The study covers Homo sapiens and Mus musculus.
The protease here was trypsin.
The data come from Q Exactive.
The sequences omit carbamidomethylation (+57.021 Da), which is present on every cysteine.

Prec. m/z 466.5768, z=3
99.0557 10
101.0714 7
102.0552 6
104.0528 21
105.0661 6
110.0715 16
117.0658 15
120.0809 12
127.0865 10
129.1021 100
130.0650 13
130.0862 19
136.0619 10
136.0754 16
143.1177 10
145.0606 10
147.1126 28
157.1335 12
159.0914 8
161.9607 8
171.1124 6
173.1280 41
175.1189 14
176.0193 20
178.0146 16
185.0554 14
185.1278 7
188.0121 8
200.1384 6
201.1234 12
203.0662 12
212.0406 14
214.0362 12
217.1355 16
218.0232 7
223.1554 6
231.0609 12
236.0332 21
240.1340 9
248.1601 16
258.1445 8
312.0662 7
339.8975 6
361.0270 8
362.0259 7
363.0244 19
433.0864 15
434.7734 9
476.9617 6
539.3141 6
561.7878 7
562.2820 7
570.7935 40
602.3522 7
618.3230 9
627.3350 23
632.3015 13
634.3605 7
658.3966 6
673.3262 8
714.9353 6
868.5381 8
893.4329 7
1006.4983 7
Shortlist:
1) GSLSRGDWYKTK (99%)
Formula: C62H96N18O19
Calculated monoisotopic mass: 1396.7099 Da
Intensity explained: 39%
Bonds covered: 6 of 11
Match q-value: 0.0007
From protein: NADH dehydrogenase [ubiquinone] flavoprotein 1, mitochondrial (NDUFV1, P49821)
Position in protein: 55-66
Measured neutral mass: 1396.709 Da
Peak assignments:
  147.1126 y1
  248.1601 y2
  539.3141 y4
  570.7935 y9^2+
  627.3350 y10^2+
  145.0606 b2
  258.1445 b3
  673.3262 b7
  129.1021 y1-H2O
  130.0862 y1-NH3
  561.7878 y9-H2O^2+
  562.2820 y9-NH3^2+
  618.3230 y10-H2O^2+
  240.1340 b3-H2O
  117.0658 a2
  136.0754 imm. Y
  159.0914 imm. W